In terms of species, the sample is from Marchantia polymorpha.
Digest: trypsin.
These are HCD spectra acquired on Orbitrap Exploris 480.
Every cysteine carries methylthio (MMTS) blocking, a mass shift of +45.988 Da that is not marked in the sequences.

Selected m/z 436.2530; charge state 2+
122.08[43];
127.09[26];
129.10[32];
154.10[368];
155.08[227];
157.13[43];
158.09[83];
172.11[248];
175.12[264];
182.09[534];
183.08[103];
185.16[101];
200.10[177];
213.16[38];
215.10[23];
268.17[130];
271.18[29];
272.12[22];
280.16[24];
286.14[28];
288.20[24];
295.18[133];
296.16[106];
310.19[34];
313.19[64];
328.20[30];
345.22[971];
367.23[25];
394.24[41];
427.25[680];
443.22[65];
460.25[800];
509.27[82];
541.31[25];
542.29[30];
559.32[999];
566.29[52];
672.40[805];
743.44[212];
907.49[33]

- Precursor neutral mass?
  Evaluating 2 × (m/z − 1.00728) gives 870.491 Da.

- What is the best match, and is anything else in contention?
  QAIVDGLR
How sure: 99%

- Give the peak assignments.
  158.09: y1-NH3
172.11: a2
175.12: y1
182.09: b2-H2O
183.08: b2-NH3
185.16: int(IV-CO)
200.10: b2
213.16: int(IV)
215.10: int(VD)
271.18: y2-NH3
272.12: int(VDG)
280.16: y5++
286.14: int(DGL)
288.20: y2
295.18: b3-H2O
296.16: b3-NH3
313.19: b3
328.20: y3-NH3
345.22: y3
394.24: b4-H2O
427.25: prec-H2O++
443.22: y4-NH3
460.25: y4
509.27: b5-H2O
541.31: y5-H2O
542.29: y5-NH3
559.32: y5
566.29: b6-H2O
672.40: y6
743.44: y7

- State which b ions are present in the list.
  b2 and b3.

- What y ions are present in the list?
  y1, y2, y3, y4, y5, y6 and y7.

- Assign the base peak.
  What appears at m/z 559.32 is y5, namely the last 5 residues (VDGLR), charge 1+.